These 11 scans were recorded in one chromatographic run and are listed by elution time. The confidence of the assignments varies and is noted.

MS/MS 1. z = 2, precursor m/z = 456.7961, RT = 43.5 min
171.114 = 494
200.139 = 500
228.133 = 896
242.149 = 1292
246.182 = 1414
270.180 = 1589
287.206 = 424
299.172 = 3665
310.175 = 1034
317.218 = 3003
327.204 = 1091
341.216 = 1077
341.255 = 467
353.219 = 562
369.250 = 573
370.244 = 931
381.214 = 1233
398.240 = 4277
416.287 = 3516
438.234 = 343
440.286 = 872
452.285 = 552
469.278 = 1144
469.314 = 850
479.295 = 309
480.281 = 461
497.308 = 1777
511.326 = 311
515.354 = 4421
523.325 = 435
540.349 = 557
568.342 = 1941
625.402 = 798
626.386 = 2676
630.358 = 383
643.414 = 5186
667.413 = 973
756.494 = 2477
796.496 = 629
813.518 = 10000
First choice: VGLQVVAVK [98%]
Assigned peaks: 171.114 [internal GL]; 200.139 [internal QV-CO]; 228.133 [internal QV]; 242.149 [internal LQ]; 246.182 [y2]; 270.180 [b3]; 299.172 [internal GLQ]; 317.218 [y3]; 327.204 [internal QVV]; 341.216 [internal LQV]; 369.250 [internal VVAV]; 370.244 [a4]; 381.214 [b4-NH3]; 398.240 [b4]; 416.287 [y4]; 440.286 [internal LQVV]; 469.314 [a5]; 479.295 [b5-H2O]; 480.281 [b5-NH3]; 497.308 [b5]; 515.354 [y5]; 626.386 [y6-NH3]; 643.414 [y6]; 667.413 [b7]; 756.494 [y7]; 796.496 [y8-NH3]; 813.518 [y8]

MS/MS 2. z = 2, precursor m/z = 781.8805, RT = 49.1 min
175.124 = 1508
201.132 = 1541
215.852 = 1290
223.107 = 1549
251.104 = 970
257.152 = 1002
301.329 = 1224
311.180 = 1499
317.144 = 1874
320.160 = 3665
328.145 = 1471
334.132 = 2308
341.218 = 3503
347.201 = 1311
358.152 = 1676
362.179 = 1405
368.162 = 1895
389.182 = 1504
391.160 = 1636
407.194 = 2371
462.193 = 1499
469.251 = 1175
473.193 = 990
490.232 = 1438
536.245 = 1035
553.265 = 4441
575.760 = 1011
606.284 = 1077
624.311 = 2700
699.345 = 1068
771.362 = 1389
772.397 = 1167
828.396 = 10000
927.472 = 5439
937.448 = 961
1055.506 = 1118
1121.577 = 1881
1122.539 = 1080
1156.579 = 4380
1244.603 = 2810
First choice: GVYSTQVGFAGGYTR [99%]
Assigned peaks: 223.107 [internal YS-CO]; 251.104 [internal YS]; 317.144 [internal STQ]; 320.160 [b3]; 389.182 [b4-H2O]; 407.194 [b4]; 490.232 [b5-H2O]; 536.245 [y5-NH3]; 553.265 [y5]; 624.311 [y6]; 828.396 [y8]; 927.472 [y9]; 1156.579 [y11]

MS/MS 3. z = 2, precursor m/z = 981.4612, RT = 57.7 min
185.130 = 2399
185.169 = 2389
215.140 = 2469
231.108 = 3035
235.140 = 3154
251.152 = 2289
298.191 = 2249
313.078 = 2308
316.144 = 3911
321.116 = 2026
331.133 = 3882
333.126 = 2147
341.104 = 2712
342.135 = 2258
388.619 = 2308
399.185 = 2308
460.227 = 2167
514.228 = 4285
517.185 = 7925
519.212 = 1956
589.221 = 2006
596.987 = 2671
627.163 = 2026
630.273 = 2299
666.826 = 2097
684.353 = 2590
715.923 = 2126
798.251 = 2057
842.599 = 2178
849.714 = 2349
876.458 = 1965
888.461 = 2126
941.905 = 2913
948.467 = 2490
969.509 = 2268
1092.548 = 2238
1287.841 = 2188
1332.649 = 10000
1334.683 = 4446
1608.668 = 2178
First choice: SQDADLPGSSGAPENLTFR [60%]
Assigned peaks: 517.185 [b5]; 630.273 [b6]; 666.826 [y13^2+]; 876.458 [y7]; 1332.649 [y13]

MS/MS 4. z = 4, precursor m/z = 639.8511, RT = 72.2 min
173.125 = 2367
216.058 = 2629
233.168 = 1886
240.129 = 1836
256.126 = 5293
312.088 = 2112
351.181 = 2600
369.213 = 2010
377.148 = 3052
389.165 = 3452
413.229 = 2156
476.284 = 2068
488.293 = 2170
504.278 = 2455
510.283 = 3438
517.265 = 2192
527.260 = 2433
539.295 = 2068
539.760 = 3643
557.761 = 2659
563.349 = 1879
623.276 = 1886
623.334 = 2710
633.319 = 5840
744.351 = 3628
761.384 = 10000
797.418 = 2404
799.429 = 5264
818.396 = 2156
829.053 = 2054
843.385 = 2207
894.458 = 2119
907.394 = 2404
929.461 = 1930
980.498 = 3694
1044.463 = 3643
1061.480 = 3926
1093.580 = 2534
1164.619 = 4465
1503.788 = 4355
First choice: SPAIFIYTSGTTGLPKPAILSHER [60%]
Assigned peaks: 256.126 [b3]; 369.213 [b4]; 413.229 [y7^2+]; 623.334 [y5-H2O]; 980.498 [b9]

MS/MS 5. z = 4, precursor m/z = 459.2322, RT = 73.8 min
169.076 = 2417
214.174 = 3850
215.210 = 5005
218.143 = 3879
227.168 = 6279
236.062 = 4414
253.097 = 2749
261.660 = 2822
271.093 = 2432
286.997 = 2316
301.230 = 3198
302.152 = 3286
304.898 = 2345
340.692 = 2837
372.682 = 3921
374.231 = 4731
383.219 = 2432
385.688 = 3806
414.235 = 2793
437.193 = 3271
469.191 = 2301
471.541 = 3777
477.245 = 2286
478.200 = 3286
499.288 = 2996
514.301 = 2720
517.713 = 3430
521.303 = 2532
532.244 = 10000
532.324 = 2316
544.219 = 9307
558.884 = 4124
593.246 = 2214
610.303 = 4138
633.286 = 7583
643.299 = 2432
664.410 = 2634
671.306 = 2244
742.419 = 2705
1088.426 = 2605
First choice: ILFIFIDSDHTDNQR [90%]
Assigned peaks: 385.688 [y6^2+]; 478.200 [y8-NH3^2+]; 532.244 [y4]; 544.219 [y9^2+]; 633.286 [y5]

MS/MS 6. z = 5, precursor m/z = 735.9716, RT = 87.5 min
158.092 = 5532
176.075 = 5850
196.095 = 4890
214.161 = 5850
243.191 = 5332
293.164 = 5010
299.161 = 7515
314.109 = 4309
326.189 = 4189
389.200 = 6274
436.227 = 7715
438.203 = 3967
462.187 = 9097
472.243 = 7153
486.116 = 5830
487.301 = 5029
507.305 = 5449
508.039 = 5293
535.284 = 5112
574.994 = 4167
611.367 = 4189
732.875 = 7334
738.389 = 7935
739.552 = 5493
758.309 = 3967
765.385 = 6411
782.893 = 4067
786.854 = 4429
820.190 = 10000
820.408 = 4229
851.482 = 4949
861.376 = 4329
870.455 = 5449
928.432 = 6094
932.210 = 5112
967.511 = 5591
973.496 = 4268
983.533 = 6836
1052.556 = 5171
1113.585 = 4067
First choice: LGQHVPTLHPTSEELTIAGMTFTTFDLGGHLQAR [60%]
Assigned peaks: 158.092 [y1-NH3]; 436.227 [b4]; 487.301 [y4]; 738.389 [y7]; 820.408 [b15^2+]; 851.482 [y8]; 983.533 [b9]; 1113.585 [y10]

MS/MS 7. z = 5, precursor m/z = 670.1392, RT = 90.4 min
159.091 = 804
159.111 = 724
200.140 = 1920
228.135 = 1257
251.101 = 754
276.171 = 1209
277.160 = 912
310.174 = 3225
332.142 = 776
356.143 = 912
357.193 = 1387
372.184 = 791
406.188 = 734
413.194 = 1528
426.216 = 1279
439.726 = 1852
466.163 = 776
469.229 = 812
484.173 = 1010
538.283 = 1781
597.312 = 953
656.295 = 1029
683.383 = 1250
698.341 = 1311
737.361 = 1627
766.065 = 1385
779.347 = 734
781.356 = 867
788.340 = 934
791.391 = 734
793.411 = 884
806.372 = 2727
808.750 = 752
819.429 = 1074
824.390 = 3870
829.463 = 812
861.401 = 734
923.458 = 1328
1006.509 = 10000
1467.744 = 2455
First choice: NIIHGSDSVESAEKEIGLWFKPEELIDYK [90%]
Assigned peaks: 159.091 [imm(W)]; 200.140 [a2]; 228.135 [b2]; 276.171 [internal FK]; 310.174 [y2]; 356.143 [internal PEE]; 357.193 [internal GLW]; 469.229 [internal PEEL]; 538.283 [y4]; 737.361 [b7]; 806.372 [b8-H2O]; 808.750 [y20^3+]; 819.429 [y13^2+]; 824.390 [b8]; 923.458 [b9]; 1006.509 [y8]; 1467.744 [y11]

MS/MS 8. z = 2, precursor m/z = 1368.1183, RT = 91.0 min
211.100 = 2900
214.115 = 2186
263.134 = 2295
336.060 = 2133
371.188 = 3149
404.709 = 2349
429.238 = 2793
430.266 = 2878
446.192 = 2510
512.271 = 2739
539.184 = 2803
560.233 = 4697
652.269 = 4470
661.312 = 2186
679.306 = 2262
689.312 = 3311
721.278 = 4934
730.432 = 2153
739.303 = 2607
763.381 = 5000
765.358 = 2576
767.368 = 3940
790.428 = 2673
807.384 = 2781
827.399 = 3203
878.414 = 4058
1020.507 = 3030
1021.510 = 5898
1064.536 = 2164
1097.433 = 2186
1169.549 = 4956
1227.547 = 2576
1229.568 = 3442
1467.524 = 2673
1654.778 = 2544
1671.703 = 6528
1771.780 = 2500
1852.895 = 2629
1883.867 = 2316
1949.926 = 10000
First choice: LSLDEMYLVDSGGQYWDGTTDITR [90%]
Assigned peaks: 429.238 [b4]; 661.312 [a6]; 689.312 [b6]; 763.381 [y7]; 878.414 [y8]; 1064.536 [b9]; 1227.547 [y10]; 1671.703 [y15]; 1883.867 [y17]

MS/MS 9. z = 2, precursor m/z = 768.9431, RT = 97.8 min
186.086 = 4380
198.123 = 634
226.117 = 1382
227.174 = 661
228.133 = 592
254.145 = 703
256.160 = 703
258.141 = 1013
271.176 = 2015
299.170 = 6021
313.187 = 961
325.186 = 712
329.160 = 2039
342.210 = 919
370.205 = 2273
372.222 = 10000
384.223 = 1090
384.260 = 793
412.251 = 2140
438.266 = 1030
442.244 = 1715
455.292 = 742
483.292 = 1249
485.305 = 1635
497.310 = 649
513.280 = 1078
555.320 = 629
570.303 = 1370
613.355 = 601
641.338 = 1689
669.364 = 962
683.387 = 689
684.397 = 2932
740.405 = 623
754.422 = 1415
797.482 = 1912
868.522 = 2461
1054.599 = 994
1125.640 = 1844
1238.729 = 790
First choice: ANIIAWALAQIPQK [99%]
Assigned peaks: 186.086 [b2]; 198.123 [internal PQ-CO]; 226.117 [internal PQ]; 227.174 [internal II]; 228.133 [internal NI]; 258.141 [y2-NH3]; 271.176 [a3]; 299.170 [b3]; 313.187 [internal LAQ]; 329.160 [internal AWA]; 372.222 [y3]; 384.223 [internal ALAQ]; 384.260 [a4]; 412.251 [b4]; 442.244 [internal IAWA]; 455.292 [a5]; 483.292 [b5]; 485.305 [y4]; 613.355 [y5]; 669.364 [b6]; 684.397 [y6]; 740.405 [b7]; 797.482 [y7]; 868.522 [y8]; 1054.599 [y9]; 1125.640 [y10]; 1238.729 [y11]

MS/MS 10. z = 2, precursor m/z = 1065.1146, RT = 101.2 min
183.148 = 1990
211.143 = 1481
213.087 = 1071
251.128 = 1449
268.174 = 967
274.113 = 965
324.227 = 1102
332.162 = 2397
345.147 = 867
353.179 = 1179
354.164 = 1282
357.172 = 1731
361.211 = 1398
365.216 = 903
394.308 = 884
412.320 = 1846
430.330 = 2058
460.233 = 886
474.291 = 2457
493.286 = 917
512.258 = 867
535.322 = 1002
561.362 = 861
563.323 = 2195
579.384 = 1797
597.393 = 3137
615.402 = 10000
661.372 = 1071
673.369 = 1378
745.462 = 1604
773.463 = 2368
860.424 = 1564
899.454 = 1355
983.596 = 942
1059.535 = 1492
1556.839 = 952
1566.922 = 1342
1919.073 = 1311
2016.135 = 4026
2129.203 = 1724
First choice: LPPGPTPLPIIGNFLQIDVK [90%]
Assigned peaks: 183.148 [a2]; 211.143 [b2]; 324.227 [internal LPI]; 353.179 [internal PGPT]; 361.211 [y3]; 365.216 [b4]; 474.291 [y4]; 535.322 [a6]; 563.323 [b6]; 745.462 [a8]; 773.463 [b8]; 983.596 [b10]; 1566.922 [y14]; 1919.073 [y18]; 2016.135 [y19]

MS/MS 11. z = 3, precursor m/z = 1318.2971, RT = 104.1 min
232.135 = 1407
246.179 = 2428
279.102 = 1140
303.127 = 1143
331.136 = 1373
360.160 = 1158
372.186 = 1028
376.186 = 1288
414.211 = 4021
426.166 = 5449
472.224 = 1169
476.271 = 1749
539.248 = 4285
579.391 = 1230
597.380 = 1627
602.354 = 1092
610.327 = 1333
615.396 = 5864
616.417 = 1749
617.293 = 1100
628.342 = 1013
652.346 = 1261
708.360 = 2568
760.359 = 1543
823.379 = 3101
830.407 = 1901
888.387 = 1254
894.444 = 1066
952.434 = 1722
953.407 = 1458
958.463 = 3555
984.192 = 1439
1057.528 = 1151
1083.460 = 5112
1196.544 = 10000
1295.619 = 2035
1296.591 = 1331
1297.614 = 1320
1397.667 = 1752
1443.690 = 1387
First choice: WVQTLSDQVQEELQSSQVTQELTVLMEDTMTEVK [90%]
Assigned peaks: 246.179 [y2]; 303.127 [internal QSS]; 414.211 [b3]; 476.271 [y4]; 610.327 [b5-H2O]; 628.342 [b5]; 708.360 [y6]; 823.379 [y7]; 830.407 [b7]; 952.434 [y8]; 958.463 [b8]; 1057.528 [b9]; 1083.460 [y9]; 1196.544 [y10]; 1295.619 [y11]; 1297.614 [b11-NH3]; 1443.690 [b12]

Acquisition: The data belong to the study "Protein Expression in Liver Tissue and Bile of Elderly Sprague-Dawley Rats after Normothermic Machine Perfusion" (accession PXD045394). The sample was prepared from Rattus norvegicus. The study asks how donor age affects liver graft quality during normothermic ex vivo machine perfusion. Livers from 3- and 12-month-old rats were either perfused for 6 hours at 37 °C or kept in static cold storage as reference (6 per group). Liver tissue and bile after perfusion were analysed by label-free proteomics. Sample details: strain: Sprague-Dawley; material: liver tissue. Protease: trypsin. Instrument of acquisition: impact II.